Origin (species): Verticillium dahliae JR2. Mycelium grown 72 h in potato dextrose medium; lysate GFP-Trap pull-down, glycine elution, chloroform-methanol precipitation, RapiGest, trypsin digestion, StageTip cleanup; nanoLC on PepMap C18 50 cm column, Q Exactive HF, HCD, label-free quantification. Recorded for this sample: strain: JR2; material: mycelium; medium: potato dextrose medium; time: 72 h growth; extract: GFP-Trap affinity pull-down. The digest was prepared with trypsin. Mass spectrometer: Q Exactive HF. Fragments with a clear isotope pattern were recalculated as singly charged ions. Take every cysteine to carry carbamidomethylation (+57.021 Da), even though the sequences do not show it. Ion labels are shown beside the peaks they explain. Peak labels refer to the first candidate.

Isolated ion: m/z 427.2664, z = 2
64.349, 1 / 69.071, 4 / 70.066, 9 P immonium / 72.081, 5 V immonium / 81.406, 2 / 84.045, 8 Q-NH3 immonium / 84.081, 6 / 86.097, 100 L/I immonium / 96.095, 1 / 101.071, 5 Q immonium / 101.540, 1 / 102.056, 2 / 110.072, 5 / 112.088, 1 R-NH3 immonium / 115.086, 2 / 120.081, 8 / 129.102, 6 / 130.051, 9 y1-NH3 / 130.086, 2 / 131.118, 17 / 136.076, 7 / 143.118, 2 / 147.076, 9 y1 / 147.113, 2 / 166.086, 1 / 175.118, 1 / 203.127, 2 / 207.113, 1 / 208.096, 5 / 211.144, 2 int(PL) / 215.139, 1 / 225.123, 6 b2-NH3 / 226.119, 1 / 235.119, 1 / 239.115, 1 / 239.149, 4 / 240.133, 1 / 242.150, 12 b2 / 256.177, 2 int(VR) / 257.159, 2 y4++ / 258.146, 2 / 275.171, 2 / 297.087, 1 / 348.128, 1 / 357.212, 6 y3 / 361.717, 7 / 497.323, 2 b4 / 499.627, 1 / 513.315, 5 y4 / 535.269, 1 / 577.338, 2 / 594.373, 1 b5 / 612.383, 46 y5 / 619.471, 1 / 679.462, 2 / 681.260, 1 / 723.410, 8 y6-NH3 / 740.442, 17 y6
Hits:
1. IQVRPLQ, 99%
Mods: none; Calculated mass: 852.5181 Da; Intensity explained: 70%; Bonds covered: 6 of 6